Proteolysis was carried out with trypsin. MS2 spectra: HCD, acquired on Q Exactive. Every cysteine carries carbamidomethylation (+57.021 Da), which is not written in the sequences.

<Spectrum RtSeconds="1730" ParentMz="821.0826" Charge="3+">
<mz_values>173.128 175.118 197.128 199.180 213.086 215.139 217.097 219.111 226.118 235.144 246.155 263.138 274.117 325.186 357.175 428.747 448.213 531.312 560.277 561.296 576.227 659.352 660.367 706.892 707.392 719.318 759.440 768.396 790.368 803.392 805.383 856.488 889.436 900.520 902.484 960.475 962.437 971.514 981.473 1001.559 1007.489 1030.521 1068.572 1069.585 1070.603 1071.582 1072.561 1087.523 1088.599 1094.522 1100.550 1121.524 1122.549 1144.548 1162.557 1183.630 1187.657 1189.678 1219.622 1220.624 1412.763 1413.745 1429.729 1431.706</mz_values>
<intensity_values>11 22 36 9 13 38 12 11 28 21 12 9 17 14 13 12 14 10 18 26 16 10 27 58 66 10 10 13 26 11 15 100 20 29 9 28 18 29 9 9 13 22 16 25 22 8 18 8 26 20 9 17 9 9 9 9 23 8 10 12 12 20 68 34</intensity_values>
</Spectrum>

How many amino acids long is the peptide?
22 residues in total.

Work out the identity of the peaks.
y1 at 175.118, y4 at 448.213, y5 at 561.296, y6 at 660.367, y7 at 759.440, y8 at 856.488, y8 2+ at 428.747, y9 at 971.514, y10 at 1072.561, y11 at 1219.622, y13 at 1431.706, b2 at 263.138, b9 at 1030.521, a2 at 235.144, internal PDFTD at 576.227, y11 isotope at 1220.624

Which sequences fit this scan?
{"VYTKPQGQQPDFTDPVVLSADR": 0.99}

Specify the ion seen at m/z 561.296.
The ion y5 gives the peak at m/z 561.296; it corresponds to the last 5 residues (LSADR), charge 1+.

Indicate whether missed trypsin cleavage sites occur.
None were missed.